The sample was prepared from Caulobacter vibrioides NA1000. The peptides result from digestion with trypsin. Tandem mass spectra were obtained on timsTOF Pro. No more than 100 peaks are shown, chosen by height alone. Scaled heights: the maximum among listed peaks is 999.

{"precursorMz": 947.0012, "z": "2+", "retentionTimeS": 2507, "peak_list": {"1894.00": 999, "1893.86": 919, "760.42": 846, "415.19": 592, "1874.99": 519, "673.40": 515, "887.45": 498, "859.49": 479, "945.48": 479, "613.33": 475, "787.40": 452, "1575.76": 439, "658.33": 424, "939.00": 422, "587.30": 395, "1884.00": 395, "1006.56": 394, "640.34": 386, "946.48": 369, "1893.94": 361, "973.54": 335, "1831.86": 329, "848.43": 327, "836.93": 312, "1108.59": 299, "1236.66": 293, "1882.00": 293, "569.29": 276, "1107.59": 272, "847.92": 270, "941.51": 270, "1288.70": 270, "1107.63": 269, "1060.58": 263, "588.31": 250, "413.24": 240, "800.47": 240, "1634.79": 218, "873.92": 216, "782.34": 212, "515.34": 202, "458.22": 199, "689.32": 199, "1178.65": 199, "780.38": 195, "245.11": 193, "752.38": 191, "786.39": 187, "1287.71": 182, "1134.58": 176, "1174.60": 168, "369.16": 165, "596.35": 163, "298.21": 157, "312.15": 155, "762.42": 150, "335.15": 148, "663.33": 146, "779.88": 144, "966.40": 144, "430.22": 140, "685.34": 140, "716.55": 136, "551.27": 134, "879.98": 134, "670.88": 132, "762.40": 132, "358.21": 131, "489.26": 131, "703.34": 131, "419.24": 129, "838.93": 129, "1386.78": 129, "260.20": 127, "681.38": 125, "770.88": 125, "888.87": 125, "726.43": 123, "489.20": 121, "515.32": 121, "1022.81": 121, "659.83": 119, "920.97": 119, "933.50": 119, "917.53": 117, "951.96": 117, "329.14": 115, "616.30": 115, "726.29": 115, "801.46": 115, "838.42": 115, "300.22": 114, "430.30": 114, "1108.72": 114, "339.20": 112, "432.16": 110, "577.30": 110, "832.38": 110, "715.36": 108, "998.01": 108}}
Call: VVVDSSAGATFVSGADAVIK, very high
PTMs: none
Error: -0.7 ppm
Share of listed intensity explained: 30%
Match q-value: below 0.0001
Protein match: S-layer protein (rsaA, P35828)
Location: 987-1006
Organism: Caulobacter vibrioides
Specificity: one end was not made by the enzyme
Explained peaks:
m/z 260.20: y2
m/z 298.21: b3
m/z 413.24: b4
m/z 430.30: y4
m/z 569.29: b6-H2O
m/z 587.30: b6
m/z 588.31: b6 iso1
m/z 640.34: b7-H2O
m/z 658.33: b7
m/z 673.40: y7
m/z 715.36: b8
m/z 760.42: y8
m/z 786.39: b9
m/z 838.93: y18-H2O++
m/z 847.92: y18++
m/z 848.43: y18++ iso1
m/z 859.49: y9
m/z 887.45: b10
m/z 1006.56: y10
m/z 1107.59: y11
m/z 1108.59: y11 iso1
m/z 1178.65: y12
m/z 1288.70: y14-H2O